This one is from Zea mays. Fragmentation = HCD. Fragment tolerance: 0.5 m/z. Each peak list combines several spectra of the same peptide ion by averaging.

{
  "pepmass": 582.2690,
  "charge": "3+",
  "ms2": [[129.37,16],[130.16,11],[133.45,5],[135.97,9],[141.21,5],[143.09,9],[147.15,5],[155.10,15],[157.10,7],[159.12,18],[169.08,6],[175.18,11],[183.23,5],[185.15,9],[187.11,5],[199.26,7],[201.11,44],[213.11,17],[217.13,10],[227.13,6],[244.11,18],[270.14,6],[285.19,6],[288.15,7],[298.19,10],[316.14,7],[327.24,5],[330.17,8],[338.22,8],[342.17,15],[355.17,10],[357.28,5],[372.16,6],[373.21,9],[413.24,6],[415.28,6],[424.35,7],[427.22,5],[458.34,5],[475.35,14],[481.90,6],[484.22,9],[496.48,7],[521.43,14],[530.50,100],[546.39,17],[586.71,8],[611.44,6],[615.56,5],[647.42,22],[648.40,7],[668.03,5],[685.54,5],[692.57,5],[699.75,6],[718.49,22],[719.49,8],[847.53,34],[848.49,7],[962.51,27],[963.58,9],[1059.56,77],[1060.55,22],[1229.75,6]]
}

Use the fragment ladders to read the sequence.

From precursor m/z 582.2690 and charge 3+, the neutral mass comes to 1743.785 Da.

From a start of water plus a proton (19.018), the y ions read from the C-terminal end:
y1 175.18: +156.16 = R
y2 338.22: +163.04 = Y
y3 475.35: +137.13 = H
y4 546.39: +71.04 = A
y5 647.42: +101.03 = T
y6 718.49: +71.07 = A
y7 847.53: +129.04 = E
y8 962.51: +114.98 = D
y9 1059.56: +97.05 = P
y11 1229.75: +170.19 = a mass that would fit A + V, or G + L/I
Difference between MH+ and the last y ion: 515.04 = residues left unassigned

Start at 1.007 (a proton) and follow the b series from the N-terminus:
b2 201.11: +200.10 = a mass that would fit A + E, or C + P, or L/I + S, or T + V
b3 330.17: +129.06 = E

Across the two ladders, b 330.17 to the complement of y 1229.75: 185.88 = W

Result: [gap 200.10]EW[gap 170.19]PDEATAHYR, incomplete where a mass is shown.

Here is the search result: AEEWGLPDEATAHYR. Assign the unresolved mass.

AE weighs 200.080, for the gap of 200.10.
GL weighs 170.106, for the gap of 170.19.
Whole peptide: calculated 1743.785 Da, measured 1743.785.

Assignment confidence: 99%
Interpreted peaks: 159.12 = immonium W, 175.18 = y1, 183.23 = b2-H2O, 201.11 = b2, 330.17 = b3, 338.22 = y2, 415.28 = y7-H2O(2+), 424.35 = y7(2+), 458.34 = y3-NH3, 475.35 = y3, 481.90 = y8(2+), 521.43 = y9-H2O(2+), 530.50 = y9(2+), 546.39 = y4, 615.56 = y11(2+), 647.42 = y5, 648.40 = y5+i, 718.49 = y6, 719.49 = y6+i, 847.53 = y7, 848.49 = y7+i, 962.51 = y8, 963.58 = y8+i, 1059.56 = y9, 1060.55 = y9+i, 1229.75 = y11